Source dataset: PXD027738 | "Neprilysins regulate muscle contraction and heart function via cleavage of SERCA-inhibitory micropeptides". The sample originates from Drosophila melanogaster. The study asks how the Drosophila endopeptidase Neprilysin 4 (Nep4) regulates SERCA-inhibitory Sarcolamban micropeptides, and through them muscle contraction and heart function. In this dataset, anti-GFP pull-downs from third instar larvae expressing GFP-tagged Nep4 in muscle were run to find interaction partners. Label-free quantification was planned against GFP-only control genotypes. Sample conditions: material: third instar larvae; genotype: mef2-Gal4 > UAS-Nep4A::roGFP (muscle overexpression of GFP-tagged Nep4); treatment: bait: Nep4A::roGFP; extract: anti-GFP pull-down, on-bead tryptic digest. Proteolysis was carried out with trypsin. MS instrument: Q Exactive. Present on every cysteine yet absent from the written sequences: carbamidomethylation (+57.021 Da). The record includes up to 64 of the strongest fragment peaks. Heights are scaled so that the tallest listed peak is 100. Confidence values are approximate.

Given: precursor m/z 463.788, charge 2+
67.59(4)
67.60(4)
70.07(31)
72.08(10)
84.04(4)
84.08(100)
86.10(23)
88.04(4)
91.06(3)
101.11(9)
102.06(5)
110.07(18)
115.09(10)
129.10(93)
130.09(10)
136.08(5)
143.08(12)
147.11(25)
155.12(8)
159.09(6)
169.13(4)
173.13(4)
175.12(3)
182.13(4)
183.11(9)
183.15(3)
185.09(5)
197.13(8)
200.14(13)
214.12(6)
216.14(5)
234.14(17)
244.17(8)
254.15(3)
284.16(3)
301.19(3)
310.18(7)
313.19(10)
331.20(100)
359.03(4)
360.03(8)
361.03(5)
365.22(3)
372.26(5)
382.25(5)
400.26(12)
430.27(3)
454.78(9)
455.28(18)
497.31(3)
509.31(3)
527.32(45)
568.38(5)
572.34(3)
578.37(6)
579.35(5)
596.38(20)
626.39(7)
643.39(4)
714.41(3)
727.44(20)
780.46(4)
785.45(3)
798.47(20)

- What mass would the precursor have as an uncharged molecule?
  Using (m/z − 1.00728) × 2, the mass is 925.561 Da.

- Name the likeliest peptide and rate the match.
  * KATVPVPSK (99%)

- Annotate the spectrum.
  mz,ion
331.20,y_3
84.08,imm. K-NH3
129.10,y_1-H2O
527.32,y_5
70.07,imm. P
147.11,y_1
727.44,y_7
798.47,y_8
596.38,b_6
455.28,precursor-NH3 2+
234.14,y_2
200.14,b_2
400.26,b_4
130.09,y_1-NH3
313.19,y_3-H2O
72.08,imm. V
454.78,precursor-H2O 2+
101.11,a_1
183.11,b_2-NH3
197.13,int VP
626.39,y_6
578.37,b_6-H2O
579.35,b_6-NH3
372.26,a_4
216.14,y_2-H2O
568.38,a_6
382.25,b_4-H2O
185.09,int PS
780.46,b_8
169.13,int VP-CO
182.13,b_2-H2O
497.31,b_5
509.31,y_5-H2O
301.19,b_3
430.27,y_4
284.16,b_3-NH3

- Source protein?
  LP07818p1 (Dmel\CG7715, Q9VE39), residues 171 to 179 (other genes whose proteins hold it: 1).

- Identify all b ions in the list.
  b2, b3, b4, b5, b6 and b8.